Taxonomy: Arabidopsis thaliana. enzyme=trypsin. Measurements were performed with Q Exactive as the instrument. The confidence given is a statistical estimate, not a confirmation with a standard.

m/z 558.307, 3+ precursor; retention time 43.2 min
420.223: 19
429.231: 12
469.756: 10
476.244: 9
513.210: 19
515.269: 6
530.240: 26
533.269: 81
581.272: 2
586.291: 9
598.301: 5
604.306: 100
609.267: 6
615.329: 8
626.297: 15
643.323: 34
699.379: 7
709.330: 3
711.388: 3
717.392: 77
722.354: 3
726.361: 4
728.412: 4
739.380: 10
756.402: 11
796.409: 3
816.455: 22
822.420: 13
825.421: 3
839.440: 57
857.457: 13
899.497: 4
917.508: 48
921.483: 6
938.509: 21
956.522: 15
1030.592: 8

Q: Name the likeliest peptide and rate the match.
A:
  PFGNNLLTVIAGTAER | 99%

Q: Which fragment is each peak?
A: 476.244 [y4] | 513.210 [b5-NH3] | 530.240 [b5] | 533.269 [y5] | 586.291 [y6-H2O] | 604.306 [y6] | 615.329 [a6] | 626.297 [b6-NH3] | 643.323 [b6] | 699.379 [y7-H2O] | 717.392 [y7] | 728.412 [a7] | 739.380 [b7-NH3] | 756.402 [b7] | 816.455 [y8] | 839.440 [b8-H2O] | 857.457 [b8] | 899.497 [y9-H2O] | 917.508 [y9] | 938.509 [b9-H2O] | 956.522 [b9] | 1030.592 [y10]